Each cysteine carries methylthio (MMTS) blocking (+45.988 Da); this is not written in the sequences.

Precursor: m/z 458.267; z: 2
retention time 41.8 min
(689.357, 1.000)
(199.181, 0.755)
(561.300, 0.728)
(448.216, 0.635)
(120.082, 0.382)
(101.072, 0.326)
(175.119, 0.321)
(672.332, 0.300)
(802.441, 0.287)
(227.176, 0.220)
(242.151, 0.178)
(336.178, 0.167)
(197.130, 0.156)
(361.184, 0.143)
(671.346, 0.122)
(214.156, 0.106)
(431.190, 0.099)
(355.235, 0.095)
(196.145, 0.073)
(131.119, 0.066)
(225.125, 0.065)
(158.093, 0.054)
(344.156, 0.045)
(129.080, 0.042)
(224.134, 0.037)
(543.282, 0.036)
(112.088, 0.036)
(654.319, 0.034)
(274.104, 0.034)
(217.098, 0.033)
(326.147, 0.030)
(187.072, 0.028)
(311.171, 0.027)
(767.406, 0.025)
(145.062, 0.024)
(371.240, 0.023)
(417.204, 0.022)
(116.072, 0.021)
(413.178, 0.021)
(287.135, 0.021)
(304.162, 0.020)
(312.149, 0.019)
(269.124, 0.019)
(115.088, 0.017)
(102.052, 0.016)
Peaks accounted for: y1 +R 175.119, y2 +E 304.162, y3 +G 361.184, y4 +S 448.216, y5 +I 561.300, y6 +Q 689.357, y7 +L 802.441, b2 +IL 227.176, b3 +Q 355.235, y1-17 158.093, y2-17 287.135, y3-17 344.156, y4-17 431.190, y6-18 671.346, y6-17 672.332, y6-18(2+) 336.178, a2 199.181, SG internal 145.062, GE internal 187.072, LQ-28 internal 214.156, LQ internal 242.151, SGE internal 274.104, Imm-Q 101.072, Imm-R-17 112.088
Best hit: ILQISGER (prob. 0.99)
Molecular formula: C39H70N12O13 | Theoretical neutral mass: 914.5185 Da | Share of listed intensity explained: 83% | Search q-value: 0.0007 | Observed mass: 914.519 Da | Order taken from the database: none

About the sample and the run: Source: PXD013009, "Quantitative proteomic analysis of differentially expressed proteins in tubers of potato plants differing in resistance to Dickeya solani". Origin (species): Solanum tuberosum. Protein digestion was performed with trypsin. What were the spectra measured on? Q Exactive.